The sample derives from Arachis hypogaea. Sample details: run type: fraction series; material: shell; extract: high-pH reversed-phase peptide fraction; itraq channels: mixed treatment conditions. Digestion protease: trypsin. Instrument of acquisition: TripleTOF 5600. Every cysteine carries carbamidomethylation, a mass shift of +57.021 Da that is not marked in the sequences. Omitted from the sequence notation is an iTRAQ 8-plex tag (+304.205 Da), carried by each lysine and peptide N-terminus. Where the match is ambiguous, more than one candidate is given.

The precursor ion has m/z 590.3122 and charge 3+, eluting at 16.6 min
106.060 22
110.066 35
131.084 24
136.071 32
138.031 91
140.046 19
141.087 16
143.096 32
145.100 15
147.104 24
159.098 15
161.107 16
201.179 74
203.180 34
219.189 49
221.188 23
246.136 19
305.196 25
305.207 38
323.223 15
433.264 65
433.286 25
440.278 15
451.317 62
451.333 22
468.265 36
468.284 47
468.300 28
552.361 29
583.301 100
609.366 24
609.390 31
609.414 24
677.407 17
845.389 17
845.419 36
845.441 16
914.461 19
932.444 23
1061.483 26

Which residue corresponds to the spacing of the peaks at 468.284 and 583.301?
A gap of 115.017 fits aspartate (D), residue mass 115.027.

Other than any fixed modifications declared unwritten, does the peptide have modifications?
No reportable modification.

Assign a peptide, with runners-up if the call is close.
YDFDSEVGTK
Est. probability: 99%
Other candidates: none

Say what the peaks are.
305.196 -> y3^2, 440.278 -> a1, 451.317 -> y1, 468.284 -> b1, 552.361 -> y2, 583.301 -> b2, 609.390 -> y3, 845.389 -> b4, 932.444 -> b5, 1061.483 -> b6

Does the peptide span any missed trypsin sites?
No site was missed.

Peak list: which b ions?
b1, b2, b4, b5 and b6.

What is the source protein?
Small ribosomal subunit protein bS1c (Ahy_B04g070038, A0A444ZEA1), residues 114 to 123 (other genes whose proteins hold it: 1).

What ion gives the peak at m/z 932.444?
That peak, m/z 932.444, is b5: the first 5 residues (YDFDS), charge 1+.